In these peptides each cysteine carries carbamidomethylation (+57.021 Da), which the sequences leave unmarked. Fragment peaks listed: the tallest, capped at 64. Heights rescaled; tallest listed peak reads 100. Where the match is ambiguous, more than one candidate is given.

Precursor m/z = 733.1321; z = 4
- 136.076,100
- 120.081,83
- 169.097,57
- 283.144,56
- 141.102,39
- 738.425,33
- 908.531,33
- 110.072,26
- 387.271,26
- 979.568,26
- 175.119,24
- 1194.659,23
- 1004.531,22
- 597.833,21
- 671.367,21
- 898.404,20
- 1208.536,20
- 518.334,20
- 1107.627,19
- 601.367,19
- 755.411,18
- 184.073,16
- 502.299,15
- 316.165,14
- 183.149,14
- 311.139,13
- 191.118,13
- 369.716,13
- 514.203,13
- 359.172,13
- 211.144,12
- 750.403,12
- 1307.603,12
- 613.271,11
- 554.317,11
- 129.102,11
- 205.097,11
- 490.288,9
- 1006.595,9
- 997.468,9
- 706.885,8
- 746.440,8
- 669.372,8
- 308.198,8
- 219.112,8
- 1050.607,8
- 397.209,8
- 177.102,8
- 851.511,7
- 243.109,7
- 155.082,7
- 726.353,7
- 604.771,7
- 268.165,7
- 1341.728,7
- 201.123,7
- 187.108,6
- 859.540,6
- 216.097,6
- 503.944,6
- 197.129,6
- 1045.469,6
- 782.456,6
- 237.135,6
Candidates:
  YFGDIVHNFDVLPAFSGAAGLHVDLVR (confidence 0.99)
Elemental formula: C137H201N35O37
Monoisotopic mass: 2928.4923 Da
Precursor error: +2.4 ppm
Matched intensity: 78%
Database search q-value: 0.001
Residues whose order the peaks leave open: Y1-F2, G3-D10, L25-V26
Ions assigned: y1+ = 175.119 | y3+ = 387.271 | y4+ = 502.299 | y5+ = 601.367 | y6+ = 738.425 | y6++ = 369.716 | y7+ = 851.511 | y8+ = 908.531 | y9+ = 979.568 | y9++ = 490.288 | y10+ = 1050.607 | y11+ = 1107.627 | y11++ = 554.317 | y12+ = 1194.659 | y12++ = 597.833 | y13+ = 1341.728 | y13++ = 671.367 | y14++ = 706.885 | y15++ = 755.411 | y15+++ = 503.944 | b2+ = 311.139 | b10+ = 1208.536 | b10++ = 604.771 | b11+ = 1307.603 | a2+ = 283.144 | internal PA-CO = 141.102 | internal PA = 169.097 | internal FG-CO = 177.102 | internal LP-CO = 183.149 | internal AF-CO = 191.118 | internal FG = 205.097 | internal LP = 211.144 | internal SGA = 216.097 | internal AF = 219.112 | internal VH = 237.135 | internal PAF = 316.165 | internal HNFD = 514.203 | H immonium = 110.072 | F immonium = 120.081 | Y immonium = 136.076

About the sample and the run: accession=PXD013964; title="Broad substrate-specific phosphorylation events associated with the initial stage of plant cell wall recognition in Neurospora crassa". In terms of species, the sample is from Neurospora crassa. Experimental condition: strain: FGSC 2489; genotype: wild type; medium: Vogel's salts, pre-grown on 2% sucrose; treatment: glucomannodextrins; dose: 2 mM; time: 2 minute. Protein digestion was performed with trypsin. The instrument was Q Exactive.